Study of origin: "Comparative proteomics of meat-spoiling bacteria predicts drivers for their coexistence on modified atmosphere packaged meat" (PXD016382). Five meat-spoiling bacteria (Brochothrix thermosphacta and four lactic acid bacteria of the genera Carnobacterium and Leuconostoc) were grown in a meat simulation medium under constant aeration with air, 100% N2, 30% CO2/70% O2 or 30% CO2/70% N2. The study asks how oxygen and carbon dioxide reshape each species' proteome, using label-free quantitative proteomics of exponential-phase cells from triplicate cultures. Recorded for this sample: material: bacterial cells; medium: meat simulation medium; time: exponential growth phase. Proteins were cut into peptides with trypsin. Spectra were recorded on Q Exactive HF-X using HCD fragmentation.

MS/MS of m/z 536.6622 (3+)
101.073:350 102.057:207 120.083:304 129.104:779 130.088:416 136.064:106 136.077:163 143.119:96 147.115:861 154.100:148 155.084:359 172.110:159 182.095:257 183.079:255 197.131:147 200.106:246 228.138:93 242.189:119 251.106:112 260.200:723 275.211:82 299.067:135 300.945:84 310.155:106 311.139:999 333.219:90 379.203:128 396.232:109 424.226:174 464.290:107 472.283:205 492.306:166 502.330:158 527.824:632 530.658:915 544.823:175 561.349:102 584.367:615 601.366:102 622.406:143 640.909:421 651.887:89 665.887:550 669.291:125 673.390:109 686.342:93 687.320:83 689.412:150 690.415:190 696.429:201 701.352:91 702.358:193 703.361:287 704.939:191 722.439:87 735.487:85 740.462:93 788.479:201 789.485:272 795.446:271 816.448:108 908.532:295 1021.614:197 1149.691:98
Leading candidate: QAQLLALRPDLEIK, 0.99
Precursor mass error: +15.0 ppm
Share of listed intensity explained: 63%
Cleavages seen: 9 of 13
Protein match: Porphobilinogen deaminase (hemC, A0A1D2LKC4)
Taxon: Brochothrix thermosphacta
Residues the ladder does not order: L7-D10, L11-E12
Peak labels: 101.073 (a1), 102.057 (imm. E), 129.104 (y1-H2O), 130.088 (y1-NH3), 147.115 (y1), 172.110 (a2), 182.095 (b2-H2O), 183.079 (b2-NH3), 200.106 (b2), 242.189 (y2-H2O), 260.200 (y2), 310.155 (b3-H2O), 311.139 (b3-NH3), 424.226 (b4-NH3), 492.306 (y8^2), 502.330 (y4), 527.824 (y9^2), 530.658 (precursor-H2O^3), 544.823 (b10-H2O^2), 584.367 (y10^2), 601.366 (b11-H2O^2), 640.909 (y11^2), 665.887 (b12-H2O^2), 696.429 (y12-NH3^2), 704.939 (y12^2), 740.462 (y13^2)